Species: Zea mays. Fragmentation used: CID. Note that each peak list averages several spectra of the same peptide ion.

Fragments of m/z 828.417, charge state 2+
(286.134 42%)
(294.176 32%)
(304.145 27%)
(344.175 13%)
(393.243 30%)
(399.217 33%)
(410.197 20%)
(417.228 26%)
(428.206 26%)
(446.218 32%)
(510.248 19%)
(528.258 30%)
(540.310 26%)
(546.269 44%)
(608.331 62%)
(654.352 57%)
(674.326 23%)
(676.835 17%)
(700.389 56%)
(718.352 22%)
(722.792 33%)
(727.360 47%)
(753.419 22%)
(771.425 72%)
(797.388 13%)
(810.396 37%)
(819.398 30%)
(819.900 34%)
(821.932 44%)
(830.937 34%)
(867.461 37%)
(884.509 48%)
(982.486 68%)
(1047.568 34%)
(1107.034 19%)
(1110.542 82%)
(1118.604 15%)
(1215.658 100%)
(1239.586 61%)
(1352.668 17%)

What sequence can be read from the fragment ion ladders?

At charge 2+, a precursor m/z of 828.417 gives a neutral mass of 1654.819 Da.

With water plus a proton (19.018) as the starting point, the y ladder from the C-terminus reads:
y2 294.176: +275.158 = maybe F + K; order not shown
y3 393.243: +99.067 = V
y4 540.310: +147.067 = F
y5 654.352: +114.042 = N
y6 753.419: +99.067 = V
y7 867.461: +114.042 = N
y8 982.486: +115.025 = D
y9 1110.542: +128.056 = Q
y10 1239.586: +129.044 = E
y11 1352.668: +113.082 = L/I
Last y -> MH+ (whole peptide): 303.16 = maybe F + R; order not shown

b series | from N-terminus | start H+ (1.007):
b 304.145: +303.138 = maybe M(+15.99) + R; order not shown
b 417.228: +113.083 = L/I
b 546.269: +129.041 = E
b 674.326: +128.057 = Q

Together the steps give (303.138 Da)LEQDNVNFV(275.158 Da), with each open stretch written as its mass. L is written for L/I.

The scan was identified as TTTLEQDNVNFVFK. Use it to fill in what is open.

303.138: TTT, 303.143 by calculation
275.158: FK, 275.163 by calculation
The whole peptide comes to 1654.820 Da, against 1654.819 measured.

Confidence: 99%
Annotation: 286.134 [b3-H2O], 294.176 [y2], 304.145 [b3], 344.175 [internal TLE], 393.243 [y3], 399.217 [b4-H2O], 417.228 [b4], 528.258 [b5-H2O], 540.310 [y4], 546.269 [b5], 654.352 [y5], 674.326 [b6], 676.835 [y11²⁺], 718.352 [y12-H2O²⁺], 727.360 [y12²⁺], 753.419 [y6], 819.398 [prec-H2O²⁺], 819.900 [prec-NH3²⁺], 867.461 [y7], 982.486 [y8], 1110.542 [y9], 1239.586 [y10], 1352.668 [y11]